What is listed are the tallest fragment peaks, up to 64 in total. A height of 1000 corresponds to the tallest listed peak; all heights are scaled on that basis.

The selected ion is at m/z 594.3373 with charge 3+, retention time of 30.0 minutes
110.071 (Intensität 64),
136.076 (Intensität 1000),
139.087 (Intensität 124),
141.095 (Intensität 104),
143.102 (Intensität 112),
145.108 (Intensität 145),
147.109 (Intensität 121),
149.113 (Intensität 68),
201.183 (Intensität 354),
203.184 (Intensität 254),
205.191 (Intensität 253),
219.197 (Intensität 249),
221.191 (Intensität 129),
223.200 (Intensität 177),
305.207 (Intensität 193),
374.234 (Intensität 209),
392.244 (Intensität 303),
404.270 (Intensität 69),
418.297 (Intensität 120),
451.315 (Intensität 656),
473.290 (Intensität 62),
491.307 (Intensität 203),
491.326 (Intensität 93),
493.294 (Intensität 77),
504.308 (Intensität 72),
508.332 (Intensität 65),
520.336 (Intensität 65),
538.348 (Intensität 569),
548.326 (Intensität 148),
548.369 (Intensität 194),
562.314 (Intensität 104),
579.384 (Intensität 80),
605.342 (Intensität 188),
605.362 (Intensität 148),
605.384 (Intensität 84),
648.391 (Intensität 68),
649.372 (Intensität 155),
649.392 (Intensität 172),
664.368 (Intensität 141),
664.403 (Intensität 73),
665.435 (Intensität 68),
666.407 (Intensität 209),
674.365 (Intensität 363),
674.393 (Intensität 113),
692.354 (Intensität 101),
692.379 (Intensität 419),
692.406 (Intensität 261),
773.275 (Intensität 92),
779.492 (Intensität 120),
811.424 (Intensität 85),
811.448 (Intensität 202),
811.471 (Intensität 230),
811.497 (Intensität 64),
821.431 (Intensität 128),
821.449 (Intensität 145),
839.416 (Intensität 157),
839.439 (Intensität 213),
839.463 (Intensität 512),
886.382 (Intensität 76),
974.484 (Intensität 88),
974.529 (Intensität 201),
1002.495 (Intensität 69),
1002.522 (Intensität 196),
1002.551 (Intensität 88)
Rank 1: (itraq8)-SVGGSFYLQSK(itraq8) 99%
PTMs: an iTRAQ 8-plex tag on the N-terminus and an iTRAQ 8-plex tag on K11; Formula: C67[13C]14H129N19[15N]2O23; Theoretical neutral mass: 1779.9981 Da; Mass error: -4.5 ppm; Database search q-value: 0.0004; Source protein: Presequence translocase associated motor 16 (PAM16, A0ABI7WI40); Measured neutral mass: 1779.990 Da; Order not fixed by the main ion series: none
Explained peaks: 136.076 imm Y, 451.315 y1, 538.348 y2, 839.463 b6, 692.379 b5, 674.365 b5-H2O, 392.244 b1, 666.407 y3, 491.307 b2, 974.529 a7, 1002.522 b7, 649.392 y3-NH3, 548.326 b3, 605.362 b4, 821.449 b6-H2O, 779.492 y4, 648.391 y3-H2O, 520.336 a3

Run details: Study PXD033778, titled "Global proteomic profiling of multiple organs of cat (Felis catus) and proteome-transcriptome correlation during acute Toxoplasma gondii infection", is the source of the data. Material from Felis catus was analysed. Experimental condition: time: 7 days post-infection. Proteins were digested with trypsin. Acquisition was done on TripleTOF 5600.